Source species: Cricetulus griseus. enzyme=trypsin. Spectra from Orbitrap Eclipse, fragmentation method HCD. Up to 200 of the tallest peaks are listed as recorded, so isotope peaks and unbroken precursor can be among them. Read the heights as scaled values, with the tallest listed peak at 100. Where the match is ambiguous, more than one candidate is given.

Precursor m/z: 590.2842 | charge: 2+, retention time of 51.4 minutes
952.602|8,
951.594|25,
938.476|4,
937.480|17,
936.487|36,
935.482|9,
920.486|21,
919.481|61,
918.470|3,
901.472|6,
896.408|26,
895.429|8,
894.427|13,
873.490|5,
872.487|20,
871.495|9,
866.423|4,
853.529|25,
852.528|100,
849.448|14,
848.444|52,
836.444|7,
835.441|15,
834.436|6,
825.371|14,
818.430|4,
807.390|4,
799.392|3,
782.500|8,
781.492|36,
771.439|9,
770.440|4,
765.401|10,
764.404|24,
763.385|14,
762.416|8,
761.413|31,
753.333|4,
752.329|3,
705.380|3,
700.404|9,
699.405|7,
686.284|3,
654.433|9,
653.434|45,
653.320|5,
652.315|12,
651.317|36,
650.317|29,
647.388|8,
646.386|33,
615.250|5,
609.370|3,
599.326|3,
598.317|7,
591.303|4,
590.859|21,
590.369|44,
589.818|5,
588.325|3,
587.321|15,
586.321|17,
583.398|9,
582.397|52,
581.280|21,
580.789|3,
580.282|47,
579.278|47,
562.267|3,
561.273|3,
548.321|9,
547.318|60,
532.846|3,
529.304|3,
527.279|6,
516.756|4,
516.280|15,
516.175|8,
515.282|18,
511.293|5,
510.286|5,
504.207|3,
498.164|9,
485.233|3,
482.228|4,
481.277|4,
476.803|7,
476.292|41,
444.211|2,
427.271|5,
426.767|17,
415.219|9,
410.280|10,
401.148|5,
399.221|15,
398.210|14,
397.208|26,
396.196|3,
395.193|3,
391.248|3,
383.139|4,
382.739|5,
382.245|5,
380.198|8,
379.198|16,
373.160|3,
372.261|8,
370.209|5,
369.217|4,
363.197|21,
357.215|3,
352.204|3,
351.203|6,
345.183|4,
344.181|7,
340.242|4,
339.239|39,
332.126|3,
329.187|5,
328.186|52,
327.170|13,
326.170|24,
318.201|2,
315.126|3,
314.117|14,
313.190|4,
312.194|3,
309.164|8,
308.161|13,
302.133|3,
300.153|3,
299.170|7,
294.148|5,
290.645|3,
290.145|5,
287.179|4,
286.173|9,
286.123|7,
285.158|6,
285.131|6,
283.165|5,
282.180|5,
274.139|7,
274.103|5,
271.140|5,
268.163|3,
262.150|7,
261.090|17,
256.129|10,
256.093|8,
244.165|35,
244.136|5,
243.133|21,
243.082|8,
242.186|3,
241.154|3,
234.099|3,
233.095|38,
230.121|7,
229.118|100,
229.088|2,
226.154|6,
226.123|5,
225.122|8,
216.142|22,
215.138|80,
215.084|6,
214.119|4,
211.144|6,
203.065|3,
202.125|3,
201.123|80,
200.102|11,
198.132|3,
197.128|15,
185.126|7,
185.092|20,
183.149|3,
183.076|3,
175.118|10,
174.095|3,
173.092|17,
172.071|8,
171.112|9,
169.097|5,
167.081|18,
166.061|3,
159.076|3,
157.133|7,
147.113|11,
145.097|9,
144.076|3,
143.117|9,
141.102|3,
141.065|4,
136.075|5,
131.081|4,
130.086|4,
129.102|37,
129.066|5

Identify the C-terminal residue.
Arginine (R).

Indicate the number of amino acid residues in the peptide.
Peptide length = 11 residues.

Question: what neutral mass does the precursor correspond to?
1178.554 Da, found by subtracting 1.00728 from the m/z and multiplying the difference by 2.

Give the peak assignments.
{"175.118": "y(1)+ +R", "262.150": "y(2)+ +S", "363.197": "y(3)+ +T", "547.318": "y(5)+ +AL", "646.386": "y(6)+ +V", "761.413": "y(7)+ +D", "848.444": "y(8)+ +S", "919.481": "y(9)+ +A", "261.090": "b(2)+ +EM", "332.126": "b(3)+ +A", "529.304": "y(5)-H2O+", "901.472": "y(9)-H2O+", "516.756": "y(10)-H2O++", "243.082": "b(2)-H2O+", "314.117": "b(3)-H2O+", "401.148": "b(4)-H2O+", "516.175": "b(5)-H2O+", "686.284": "b(7)-H2O+", "233.095": "a(2)+", "234.099": "a(2)+ isotope", "548.321": "y(5)+ isotope", "647.388": "y(6)+ isotope", "762.416": "y(7)+ isotope", "849.448": "y(8)+ isotope", "920.486": "y(9)+ isotope"}

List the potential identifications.
EMASDVALTSR, very strong
Likely also present: DLVAQAPLKPK/2 at m/z 590.36, with y(1)+ 147.113, b(2)+ 229.118, y(2)+ 244.165, b(3)+ 328.186, y(3)+ 372.261, b(4)+ 399.221, b(5)+ 527.279, y(5)+ 582.397, b(6)+ 598.317, y(6)+ 653.434, y(7)+ 781.492, y(8)+ 852.528, y(9)+ 951.594